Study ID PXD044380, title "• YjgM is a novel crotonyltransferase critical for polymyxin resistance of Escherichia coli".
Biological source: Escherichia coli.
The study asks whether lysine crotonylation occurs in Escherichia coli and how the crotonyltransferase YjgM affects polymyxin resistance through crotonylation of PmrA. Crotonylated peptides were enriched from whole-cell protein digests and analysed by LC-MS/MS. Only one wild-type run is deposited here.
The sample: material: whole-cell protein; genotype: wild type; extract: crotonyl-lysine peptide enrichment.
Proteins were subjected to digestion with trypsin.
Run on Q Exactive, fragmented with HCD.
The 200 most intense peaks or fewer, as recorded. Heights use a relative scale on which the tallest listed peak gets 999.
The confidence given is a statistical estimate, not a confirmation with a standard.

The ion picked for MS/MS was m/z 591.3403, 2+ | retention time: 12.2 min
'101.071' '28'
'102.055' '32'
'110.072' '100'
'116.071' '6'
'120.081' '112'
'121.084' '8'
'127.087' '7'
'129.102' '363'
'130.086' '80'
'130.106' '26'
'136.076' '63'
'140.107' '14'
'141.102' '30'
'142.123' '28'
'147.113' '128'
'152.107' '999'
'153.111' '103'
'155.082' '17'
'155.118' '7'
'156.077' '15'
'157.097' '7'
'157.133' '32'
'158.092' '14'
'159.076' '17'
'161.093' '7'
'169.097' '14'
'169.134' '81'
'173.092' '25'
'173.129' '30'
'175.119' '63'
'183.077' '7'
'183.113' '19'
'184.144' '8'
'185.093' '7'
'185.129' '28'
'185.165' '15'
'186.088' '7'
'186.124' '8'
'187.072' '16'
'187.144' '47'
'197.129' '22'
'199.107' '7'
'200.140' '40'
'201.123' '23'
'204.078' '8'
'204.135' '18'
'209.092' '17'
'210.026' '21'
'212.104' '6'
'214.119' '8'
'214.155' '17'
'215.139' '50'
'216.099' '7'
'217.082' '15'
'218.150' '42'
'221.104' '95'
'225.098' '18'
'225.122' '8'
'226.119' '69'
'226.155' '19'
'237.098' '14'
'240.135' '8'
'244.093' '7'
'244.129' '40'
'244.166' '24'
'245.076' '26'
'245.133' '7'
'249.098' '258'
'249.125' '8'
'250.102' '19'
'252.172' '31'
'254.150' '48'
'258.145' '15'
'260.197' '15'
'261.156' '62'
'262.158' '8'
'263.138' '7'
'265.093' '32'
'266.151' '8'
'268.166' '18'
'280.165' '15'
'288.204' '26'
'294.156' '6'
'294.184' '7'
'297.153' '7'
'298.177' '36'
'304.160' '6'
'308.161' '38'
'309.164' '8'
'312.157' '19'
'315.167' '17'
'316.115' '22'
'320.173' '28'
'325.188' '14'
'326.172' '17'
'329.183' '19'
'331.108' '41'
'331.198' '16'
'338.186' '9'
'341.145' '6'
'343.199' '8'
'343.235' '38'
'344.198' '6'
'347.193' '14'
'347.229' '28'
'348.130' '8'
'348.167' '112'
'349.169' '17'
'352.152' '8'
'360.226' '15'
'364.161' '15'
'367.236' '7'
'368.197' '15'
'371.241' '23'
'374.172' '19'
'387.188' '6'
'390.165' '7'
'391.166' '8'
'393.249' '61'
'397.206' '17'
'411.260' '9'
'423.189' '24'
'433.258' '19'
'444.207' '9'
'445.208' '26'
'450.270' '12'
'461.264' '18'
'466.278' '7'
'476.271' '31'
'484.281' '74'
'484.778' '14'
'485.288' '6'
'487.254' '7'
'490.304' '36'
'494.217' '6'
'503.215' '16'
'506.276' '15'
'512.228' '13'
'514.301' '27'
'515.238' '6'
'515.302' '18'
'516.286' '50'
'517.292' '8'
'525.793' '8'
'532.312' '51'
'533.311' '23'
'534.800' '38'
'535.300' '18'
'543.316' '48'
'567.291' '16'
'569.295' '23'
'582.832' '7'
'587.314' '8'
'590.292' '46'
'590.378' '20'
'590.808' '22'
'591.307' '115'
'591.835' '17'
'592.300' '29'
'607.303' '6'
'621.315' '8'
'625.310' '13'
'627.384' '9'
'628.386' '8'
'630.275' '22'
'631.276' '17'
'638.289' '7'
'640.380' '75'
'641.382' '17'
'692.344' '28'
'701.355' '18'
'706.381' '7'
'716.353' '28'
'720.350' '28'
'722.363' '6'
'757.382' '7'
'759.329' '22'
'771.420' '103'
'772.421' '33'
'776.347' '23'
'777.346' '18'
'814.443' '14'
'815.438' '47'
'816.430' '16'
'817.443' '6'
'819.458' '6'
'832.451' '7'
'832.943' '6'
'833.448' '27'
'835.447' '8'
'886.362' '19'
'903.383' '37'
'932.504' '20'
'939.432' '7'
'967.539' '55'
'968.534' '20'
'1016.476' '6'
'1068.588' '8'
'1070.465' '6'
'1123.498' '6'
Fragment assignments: 110.07 = imm(H), 129.10 = y1-H2O, 130.09 = y1-NH3, 130.11 = y1-H2O isotope, 147.11 = y1, 187.14 = a2, 197.13 = b2-H2O, 215.14 = b2, 260.20 = y2, 347.23 = y3, 393.25 = b3-H2O, 411.26 = b3, 466.28 = y4-H2O, 525.79 = y9-H2O²⁺, 534.80 = y9²⁺, 535.30 = y9²⁺ isotope, 582.83 = precursor-NH3²⁺, 640.38 = y6, 641.38 = y6 isotope, 771.42 = y7, 772.42 = y7 isotope, 835.45 = b7, 967.54 = y8, 968.53 = y8 isotope, 1068.59 = y9
What it could be:
#1 LTK(cr)MGVHSLK (0.99)
Modified residues: crotonylation on K3
Elemental formula: C53H92N14O14S
Share of listed intensity explained: 21%
Bond coverage: 7 of 9
Protein match: tRNA hydroxylation protein P (trhP, P76403)
Location: 278-287
Organism: Escherichia coli
Precursor neutral mass: 1180.666 Da
Residues whose order the peaks leave open: G5-H7